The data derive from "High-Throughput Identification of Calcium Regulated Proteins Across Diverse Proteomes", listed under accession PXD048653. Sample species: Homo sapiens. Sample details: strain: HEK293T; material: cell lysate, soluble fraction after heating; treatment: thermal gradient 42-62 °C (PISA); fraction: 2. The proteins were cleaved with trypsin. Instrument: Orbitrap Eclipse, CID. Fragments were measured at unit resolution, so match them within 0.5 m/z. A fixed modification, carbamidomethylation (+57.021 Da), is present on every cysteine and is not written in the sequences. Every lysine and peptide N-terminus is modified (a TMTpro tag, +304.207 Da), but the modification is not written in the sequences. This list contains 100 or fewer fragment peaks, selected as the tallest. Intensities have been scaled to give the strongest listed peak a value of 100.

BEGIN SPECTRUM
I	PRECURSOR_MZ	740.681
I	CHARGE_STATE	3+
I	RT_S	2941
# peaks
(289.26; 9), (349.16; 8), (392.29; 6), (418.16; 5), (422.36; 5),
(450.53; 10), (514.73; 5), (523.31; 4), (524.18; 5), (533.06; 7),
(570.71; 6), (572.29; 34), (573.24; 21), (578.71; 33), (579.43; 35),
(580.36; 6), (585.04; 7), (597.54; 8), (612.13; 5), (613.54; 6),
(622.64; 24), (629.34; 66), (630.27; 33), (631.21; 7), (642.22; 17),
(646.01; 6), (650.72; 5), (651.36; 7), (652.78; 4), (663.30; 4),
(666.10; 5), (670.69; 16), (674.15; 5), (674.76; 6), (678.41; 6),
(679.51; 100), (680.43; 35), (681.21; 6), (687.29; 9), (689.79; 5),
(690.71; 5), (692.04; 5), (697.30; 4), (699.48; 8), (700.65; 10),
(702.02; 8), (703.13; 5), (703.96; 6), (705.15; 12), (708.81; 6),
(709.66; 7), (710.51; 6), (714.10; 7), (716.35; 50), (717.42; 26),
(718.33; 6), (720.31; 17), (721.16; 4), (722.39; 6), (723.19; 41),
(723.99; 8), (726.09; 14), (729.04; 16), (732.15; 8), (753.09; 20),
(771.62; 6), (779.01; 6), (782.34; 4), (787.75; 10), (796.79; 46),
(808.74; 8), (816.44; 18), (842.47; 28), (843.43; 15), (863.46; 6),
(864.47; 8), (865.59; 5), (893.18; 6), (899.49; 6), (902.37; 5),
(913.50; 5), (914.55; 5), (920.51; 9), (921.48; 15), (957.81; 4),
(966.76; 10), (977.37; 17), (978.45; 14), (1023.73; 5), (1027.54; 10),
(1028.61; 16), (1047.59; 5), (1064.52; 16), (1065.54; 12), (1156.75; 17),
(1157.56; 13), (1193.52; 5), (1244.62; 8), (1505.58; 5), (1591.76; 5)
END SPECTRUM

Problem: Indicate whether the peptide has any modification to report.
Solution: No, nothing to report.

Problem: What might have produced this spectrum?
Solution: SMGVYGQESGGFSGPGENR, 0.99

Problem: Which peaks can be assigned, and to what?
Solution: [(289.26, "y(2)"), (392.29, "b(1)"), (418.16, "y(3)"), (523.31, "b(2)"), (572.29, "y(5)"), (578.71, "b(8)²⁺"), (597.54, "y(12)²⁺"), (622.64, "b(9)²⁺"), (629.34, "y(6)"), (630.27, "y(6) isotope"), (679.51, "b(11)²⁺"), (689.79, "y(14)²⁺"), (716.35, "y(7)"), (717.42, "y(7) isotope"), (753.09, "b(12)²⁺"), (796.79, "b(13)²⁺"), (842.47, "b(5)"), (843.43, "b(5) isotope"), (863.46, "y(8)"), (864.47, "b(15)-H2O²⁺"), (899.49, "b(6)"), (920.51, "y(9)"), (966.76, "b(17)²⁺"), (977.37, "y(10)"), (1027.54, "b(7)"), (1064.52, "y(11)"), (1065.54, "y(11) isotope"), (1193.52, "y(12)"), (1591.76, "b(13)")]

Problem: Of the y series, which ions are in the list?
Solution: y2, y3, y5, y6, y7, y8, y9, y10, y11, y12 and y14.

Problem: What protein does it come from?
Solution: RNA-binding protein EWS (EWSR1, Q01844), residues 274 to 292.

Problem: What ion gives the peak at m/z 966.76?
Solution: The annotation at m/z 966.76 is b(17)²⁺, which stands for the first 17 residues (SMGVYGQESGGFSGPGE), charge 2+.

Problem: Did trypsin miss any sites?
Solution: None present.